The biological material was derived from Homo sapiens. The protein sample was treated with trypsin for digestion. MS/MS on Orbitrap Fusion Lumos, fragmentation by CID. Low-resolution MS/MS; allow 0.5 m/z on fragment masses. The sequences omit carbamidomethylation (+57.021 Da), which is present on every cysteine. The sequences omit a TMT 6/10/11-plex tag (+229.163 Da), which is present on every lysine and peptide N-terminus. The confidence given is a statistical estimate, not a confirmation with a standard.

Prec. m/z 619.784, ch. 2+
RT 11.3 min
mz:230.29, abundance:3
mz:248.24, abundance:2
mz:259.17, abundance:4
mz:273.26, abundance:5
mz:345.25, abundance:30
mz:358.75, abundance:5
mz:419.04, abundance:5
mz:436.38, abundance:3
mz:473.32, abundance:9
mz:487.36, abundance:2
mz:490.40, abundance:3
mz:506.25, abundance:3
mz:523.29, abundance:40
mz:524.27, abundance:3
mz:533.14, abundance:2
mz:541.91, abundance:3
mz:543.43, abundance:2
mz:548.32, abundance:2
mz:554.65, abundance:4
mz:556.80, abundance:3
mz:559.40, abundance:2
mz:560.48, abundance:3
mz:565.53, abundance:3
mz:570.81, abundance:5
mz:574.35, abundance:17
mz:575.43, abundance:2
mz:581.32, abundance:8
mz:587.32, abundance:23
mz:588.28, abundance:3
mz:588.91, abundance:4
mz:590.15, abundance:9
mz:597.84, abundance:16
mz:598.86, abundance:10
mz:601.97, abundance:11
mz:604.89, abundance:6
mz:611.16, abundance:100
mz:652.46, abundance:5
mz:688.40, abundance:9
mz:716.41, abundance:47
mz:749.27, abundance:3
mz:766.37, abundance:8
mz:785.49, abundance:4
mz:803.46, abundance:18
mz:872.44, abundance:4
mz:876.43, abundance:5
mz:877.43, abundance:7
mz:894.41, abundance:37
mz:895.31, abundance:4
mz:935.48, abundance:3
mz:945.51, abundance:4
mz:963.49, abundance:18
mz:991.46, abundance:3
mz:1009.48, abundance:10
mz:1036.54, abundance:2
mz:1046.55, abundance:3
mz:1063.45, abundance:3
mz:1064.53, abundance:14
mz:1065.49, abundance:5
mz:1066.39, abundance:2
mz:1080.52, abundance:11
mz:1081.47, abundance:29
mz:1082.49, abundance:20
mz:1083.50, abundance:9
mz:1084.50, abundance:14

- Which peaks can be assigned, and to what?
  - 436.38: y3 +CTR
- 523.29: y4 +S
- 652.46: y5 +E
- 766.37: y6 +N
- 894.41: y7 +Q
- 345.25: b1 +D
- 473.32: b2 +Q
- 587.32: b3 +N
- 716.41: b4 +E
- 803.46: b5 +S
- 963.49: b6 +C
- 1064.53: b7 +T
- 259.17: y2-NH3
- 506.25: y4-NH3
- 749.27: y6-NH3
- 876.43: y7-H2O
- 877.43: y7-NH3
- 785.49: b5-H2O
- 945.51: b6-H2O
- 1046.55: b7-H2O
- 559.40: a3
- 688.40: a4
- 935.48: a6
- 1036.54: a7
- 611.16: prec-H2O++
- 524.27: y4 isotope
- 588.28: b3 isotope
- 895.31: y7 isotope
- 1065.49: b7 isotope

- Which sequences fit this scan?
  DQNESCTR
Match probability: 0.99
Lower-ranked matches: none in contention

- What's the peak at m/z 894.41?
  m/z 894.41 corresponds to y7, i.e. the last 7 residues (QNESCTR), charge 1+.

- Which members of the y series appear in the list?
  y3, y4, y5, y6 and y7.

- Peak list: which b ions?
  b1, b2, b3, b4, b5, b6 and b7.

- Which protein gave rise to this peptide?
  E3 ubiquitin-protein ligase RNF213 (RNF213, Q63HN8), residues 3549 to 3556.